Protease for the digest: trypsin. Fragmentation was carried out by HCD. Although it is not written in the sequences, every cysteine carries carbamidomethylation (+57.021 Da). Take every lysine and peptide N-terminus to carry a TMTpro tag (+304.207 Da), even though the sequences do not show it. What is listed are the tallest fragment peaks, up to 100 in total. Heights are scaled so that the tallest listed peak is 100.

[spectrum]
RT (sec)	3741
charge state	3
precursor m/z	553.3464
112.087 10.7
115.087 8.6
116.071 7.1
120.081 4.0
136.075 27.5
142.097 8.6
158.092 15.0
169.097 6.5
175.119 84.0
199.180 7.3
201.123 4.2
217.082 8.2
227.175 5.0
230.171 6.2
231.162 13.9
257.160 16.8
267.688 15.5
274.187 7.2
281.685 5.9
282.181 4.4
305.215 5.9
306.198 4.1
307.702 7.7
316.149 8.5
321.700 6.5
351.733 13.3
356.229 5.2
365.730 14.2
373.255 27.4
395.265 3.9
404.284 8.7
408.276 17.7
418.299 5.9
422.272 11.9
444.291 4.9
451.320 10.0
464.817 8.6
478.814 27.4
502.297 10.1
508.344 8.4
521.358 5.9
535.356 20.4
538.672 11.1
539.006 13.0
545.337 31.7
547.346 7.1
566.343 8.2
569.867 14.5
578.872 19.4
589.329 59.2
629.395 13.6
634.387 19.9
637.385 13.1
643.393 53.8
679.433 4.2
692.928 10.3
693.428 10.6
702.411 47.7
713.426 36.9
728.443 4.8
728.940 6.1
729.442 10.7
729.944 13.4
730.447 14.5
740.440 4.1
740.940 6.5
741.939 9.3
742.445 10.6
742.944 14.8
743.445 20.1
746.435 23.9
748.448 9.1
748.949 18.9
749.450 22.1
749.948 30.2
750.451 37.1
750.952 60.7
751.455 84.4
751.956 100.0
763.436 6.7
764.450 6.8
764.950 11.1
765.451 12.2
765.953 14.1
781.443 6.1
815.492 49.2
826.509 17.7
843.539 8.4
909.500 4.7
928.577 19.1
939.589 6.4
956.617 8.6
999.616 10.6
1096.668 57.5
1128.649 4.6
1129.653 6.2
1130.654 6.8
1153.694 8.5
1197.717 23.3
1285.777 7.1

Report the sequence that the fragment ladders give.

The precursor m/z of 553.3464 at charge 3+ translates to a neutral mass of 1657.017 Da.

Here is the y series, read from the C-terminus and starting from water plus a proton (19.018):
y1 175.119: +156.101 = R
y2 274.187: +99.068 = V
y3 373.255: +99.068 = V
y4 502.297: +129.042 = E
y5 589.329: +87.032 = S
y6 702.411: +113.082 = L/I
y7 815.492: +113.081 = L/I
y8 928.577: +113.085 = L/I
y9 999.616: +71.039 = A
y10 1096.668: +97.052 = P
y11 1197.717: +101.049 = T
Final y -> MH+: 460.31 = R with the terminal +304.21

Stepping through the b ions from the N-terminus, beginning from a proton (1.007):
b ion 730.447: +729.440 = an open gap
b ion 843.539: +113.092 = L/I
b ion 956.617: +113.078 = L/I
b ion 1285.777: +329.160 = an open gap
Last b ion to MH+ minus water: 354.24 = an open gap

The peptide matched here is RTPAILISEVVR; its mass is calculated as 1657.021 Da. The ladders do not distinguish L from I.

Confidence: high, 99%
Peak assignments: R-NH3 immonium = 112.09; y1-NH3 = 158.09; int(PA) = 169.10; y1 = 175.12; int(IL-CO) = 199.18; int(IS) = 201.12; int(SE) = 217.08; int(IL) = 227.18; b1++ = 231.16; y2-NH3 = 257.16; y2 = 274.19; b2++ = 281.69; int(PAI) = 282.18; intact tag = 305.22; int(SEV) = 316.15; b3-NH3++ = 321.70; y3-NH3 = 356.23; b4++ = 365.73; y3 = 373.26; int(PAIL) = 395.27; b5++ = 422.27; b6++ = 478.81; y4 = 502.30; b7++ = 535.36; b2-NH3 = 545.34; p-H2O+++ = 547.35; b8-H2O++ = 569.87; b8++ = 578.87; y5 = 589.33; b9-H2O++ = 634.39; b9++ = 643.39; b10++ = 692.93; b10++ isotope = 693.43; y6 = 702.41; b4-NH3 = 713.43; b4 = 730.45; y7 = 815.49; b5-NH3 = 826.51; b5 = 843.54; y8 = 928.58; b6-NH3 = 939.59; b6 = 956.62; y9 = 999.62; y10 = 1096.67; y11 = 1197.72; b9 = 1285.78